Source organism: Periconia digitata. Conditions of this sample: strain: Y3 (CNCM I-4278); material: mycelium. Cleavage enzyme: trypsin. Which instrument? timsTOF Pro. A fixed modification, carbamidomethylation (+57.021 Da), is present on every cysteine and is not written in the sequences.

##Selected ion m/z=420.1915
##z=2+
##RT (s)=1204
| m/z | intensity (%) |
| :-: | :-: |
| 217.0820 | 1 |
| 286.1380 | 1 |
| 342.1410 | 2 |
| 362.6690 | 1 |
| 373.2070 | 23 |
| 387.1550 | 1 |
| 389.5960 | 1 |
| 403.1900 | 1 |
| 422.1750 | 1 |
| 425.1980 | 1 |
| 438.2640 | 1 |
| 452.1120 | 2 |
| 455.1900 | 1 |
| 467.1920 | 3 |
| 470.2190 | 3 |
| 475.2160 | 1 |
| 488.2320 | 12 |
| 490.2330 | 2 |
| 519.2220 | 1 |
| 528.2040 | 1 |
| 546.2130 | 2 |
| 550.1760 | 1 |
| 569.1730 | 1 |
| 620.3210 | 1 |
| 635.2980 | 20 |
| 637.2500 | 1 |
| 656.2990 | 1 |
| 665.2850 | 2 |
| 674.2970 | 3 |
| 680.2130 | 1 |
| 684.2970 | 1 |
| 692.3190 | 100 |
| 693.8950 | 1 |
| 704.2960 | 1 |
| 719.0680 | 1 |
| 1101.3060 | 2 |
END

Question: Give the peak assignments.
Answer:
ion	m/z
y3 +PEK	373.21
y4 +D	488.23
y5 +F	635.30
y6 +G	692.32
b4	467.19
y4-H2O	470.22

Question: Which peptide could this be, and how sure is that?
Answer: FGFDPEK
Assignment confidence: 0.90

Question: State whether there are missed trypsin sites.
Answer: There are none.

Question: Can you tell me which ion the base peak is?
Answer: m/z 692.3190 represents y6, namely the last 6 residues (GFDPEK), charge 1+.